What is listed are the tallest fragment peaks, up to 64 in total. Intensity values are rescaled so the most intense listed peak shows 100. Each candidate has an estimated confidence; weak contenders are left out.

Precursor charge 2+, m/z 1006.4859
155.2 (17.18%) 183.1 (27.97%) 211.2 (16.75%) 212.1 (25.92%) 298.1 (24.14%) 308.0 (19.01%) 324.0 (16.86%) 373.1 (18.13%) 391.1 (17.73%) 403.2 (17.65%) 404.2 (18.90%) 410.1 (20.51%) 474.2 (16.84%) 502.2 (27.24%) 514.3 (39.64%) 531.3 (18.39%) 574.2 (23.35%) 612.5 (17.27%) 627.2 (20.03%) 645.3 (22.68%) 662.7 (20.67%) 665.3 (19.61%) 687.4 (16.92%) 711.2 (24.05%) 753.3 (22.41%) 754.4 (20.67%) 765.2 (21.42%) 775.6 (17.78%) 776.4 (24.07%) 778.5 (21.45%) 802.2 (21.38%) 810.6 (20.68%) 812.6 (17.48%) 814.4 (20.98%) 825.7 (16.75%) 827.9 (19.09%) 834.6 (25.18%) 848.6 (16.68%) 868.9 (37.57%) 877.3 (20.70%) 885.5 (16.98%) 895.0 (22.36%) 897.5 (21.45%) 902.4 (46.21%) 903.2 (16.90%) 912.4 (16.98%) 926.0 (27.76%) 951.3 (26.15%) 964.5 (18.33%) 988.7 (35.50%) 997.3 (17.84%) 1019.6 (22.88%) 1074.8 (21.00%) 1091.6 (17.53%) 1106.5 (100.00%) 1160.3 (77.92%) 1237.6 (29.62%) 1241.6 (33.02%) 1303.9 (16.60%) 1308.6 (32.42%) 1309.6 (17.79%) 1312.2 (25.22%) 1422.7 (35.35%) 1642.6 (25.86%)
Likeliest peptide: LQQGYNAMGFSQGGQFLR(+10)
Match confidence: 99%
Chemical formula: C82[13C]6H132N22[15N]4O26S | Precursor error: -1.8 ppm | Backbone bonds with an ion: 8 of 17 | Order not fixed by the main ion series: L1-Q3, G4-Y5, G9-F10, S11-Q12, G13-F16, L17-R18
Peaks accounted for:
155.2 (17.18%)[?] 183.1 (27.97%)[?] 211.2 (16.75%)[?] 212.1 (25.92%)[?] 298.1 (24.14%)[y2] 308.0 (19.01%)[?] 324.0 (16.86%)[?] 373.1 (18.13%)[?] 391.1 (17.73%)[?] 403.2 (17.65%)[?] 404.2 (18.90%)[?] 410.1 (20.51%)[b4-NH3] 474.2 (16.84%)[?] 502.2 (27.24%)[?] 514.3 (39.64%)[?] 531.3 (18.39%)[?] 574.2 (23.35%)[?] 612.5 (17.27%)[?] 627.2 (20.03%)[?] 645.3 (22.68%)[?] 662.7 (20.67%)[?] 665.3 (19.61%)[?] 687.4 (16.92%)[y6] 711.2 (24.05%)[?] 753.3 (22.41%)[?] 754.4 (20.67%)[?] 765.2 (21.42%)[?] 775.6 (17.78%)[?] 776.4 (24.07%)[?] 778.5 (21.45%)[?] 802.2 (21.38%)[?] 810.6 (20.68%)[?] 812.6 (17.48%)[?] 814.4 (20.98%)[?] 825.7 (16.75%)[?] 827.9 (19.09%)[?] 834.6 (25.18%)[?] 848.6 (16.68%)[?] 868.9 (37.57%)[?] 877.3 (20.70%)[?] 885.5 (16.98%)[?] 895.0 (22.36%)[?] 897.5 (21.45%)[?] 902.4 (46.21%)[y8] 903.2 (16.90%)[y8 13C] 912.4 (16.98%)[?] 926.0 (27.76%)[?] 951.3 (26.15%)[?] 964.5 (18.33%)[?] 988.7 (35.50%)[?] 997.3 (17.84%)[p-H2O^2+] 1019.6 (22.88%)[?] 1074.8 (21.00%)[?] 1091.6 (17.53%)[?] 1106.5 (100.00%)[y10] 1160.3 (77.92%)[?] 1237.6 (29.62%)[y11] 1241.6 (33.02%)[?] 1303.9 (16.60%)[?] 1308.6 (32.42%)[y12] 1309.6 (17.79%)[y12 13C] 1312.2 (25.22%)[?] 1422.7 (35.35%)[y13] 1642.6 (25.86%)[y15]

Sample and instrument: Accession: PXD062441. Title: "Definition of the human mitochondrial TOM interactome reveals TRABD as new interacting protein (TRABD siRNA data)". Biological source: Homo sapiens. The sample: strain: HEK293 Flp-In T-REx; material: whole cell lysate; medium: SILAC DMEM high glucose with 10% dialyzed FBS; time: 72 h after siRNA transfection; silac mix: TRABD siRNA versus non-targeting siRNA. The digest was prepared with trypsin. The fragmentation method was HCD, and the measurements were made on Orbitrap Ascend. MS2 resolution: low (0.5 m/z tolerance).